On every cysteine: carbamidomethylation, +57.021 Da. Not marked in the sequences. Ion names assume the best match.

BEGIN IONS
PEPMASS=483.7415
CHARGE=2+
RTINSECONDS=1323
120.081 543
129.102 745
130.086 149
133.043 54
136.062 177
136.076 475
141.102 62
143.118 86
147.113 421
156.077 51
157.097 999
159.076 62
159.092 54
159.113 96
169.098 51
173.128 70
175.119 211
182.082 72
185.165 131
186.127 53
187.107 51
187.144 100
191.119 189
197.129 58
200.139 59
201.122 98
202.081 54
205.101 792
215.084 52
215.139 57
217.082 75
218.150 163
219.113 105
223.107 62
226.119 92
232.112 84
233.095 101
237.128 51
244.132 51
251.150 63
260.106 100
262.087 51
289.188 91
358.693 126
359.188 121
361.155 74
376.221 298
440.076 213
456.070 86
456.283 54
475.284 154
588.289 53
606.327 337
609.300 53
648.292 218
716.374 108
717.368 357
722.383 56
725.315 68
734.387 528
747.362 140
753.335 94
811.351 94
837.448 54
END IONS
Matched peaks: 147.113 y1 +K, 218.150 y2 +A, 289.188 y3 +A, 376.221 y4 +S, 475.284 y5 +V, 606.327 y6 +M, 734.387 y7 +Q, 233.095 b2 +TM, 361.155 b3 +Q, 129.102 y1-H2O, 130.086 y1-NH3, 200.139 y2-H2O, 201.122 y2-NH3, 359.188 y4-NH3, 716.374 y7-H2O, 717.368 y7-NH3, 358.693 y7-H2O²⁺, 215.084 b2-H2O, 205.101 a2
Sequence: TMQMVSAAK - very high, 99%
Mods: none
Chemical formula: C39H71N11O13S2
Cleavages seen: 7 of 8
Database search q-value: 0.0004
Order taken from the database: T1-M2

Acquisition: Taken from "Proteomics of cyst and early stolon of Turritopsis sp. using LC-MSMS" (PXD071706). Protease: trypsin. Instrument: LTQ Orbitrap; fragmentation: HCD.